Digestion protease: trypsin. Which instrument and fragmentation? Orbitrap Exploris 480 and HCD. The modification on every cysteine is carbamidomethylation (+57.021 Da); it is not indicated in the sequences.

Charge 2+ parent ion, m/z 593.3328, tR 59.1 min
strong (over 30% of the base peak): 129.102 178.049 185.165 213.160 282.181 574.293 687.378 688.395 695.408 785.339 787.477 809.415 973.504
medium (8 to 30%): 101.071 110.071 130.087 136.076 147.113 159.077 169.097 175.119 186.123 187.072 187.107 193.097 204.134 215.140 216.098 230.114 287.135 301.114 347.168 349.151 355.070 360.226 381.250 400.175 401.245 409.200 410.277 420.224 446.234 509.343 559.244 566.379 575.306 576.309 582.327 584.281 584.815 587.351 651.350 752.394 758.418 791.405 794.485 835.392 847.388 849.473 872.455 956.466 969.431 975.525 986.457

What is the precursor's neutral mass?
From (m/z − 1.00728) × 2 we get 1184.651 Da.

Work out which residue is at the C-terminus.
Arginine, i.e. R.

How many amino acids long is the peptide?
It contains 11 residues.

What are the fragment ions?
imm(Q) = 101.07, y1 = 175.12, a2 = 185.17, b2 = 213.16, y2-NH3 = 287.14, y4 = 446.23, y5 = 574.29, prec-NH3++ = 584.82, y6 = 687.38, y7 = 758.42, y8 = 872.46, y9 = 973.50

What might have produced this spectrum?
LVTNAIQAAER - 99%

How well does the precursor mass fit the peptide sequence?
The calculated value is m/z 593.3329, and the resulting error is -0.2 ppm.

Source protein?
histidine kinase (pRL120719, Q1M398, Rhizobium johnstonii), residues 228 to 238 (not unique: other genes encoding it, 13).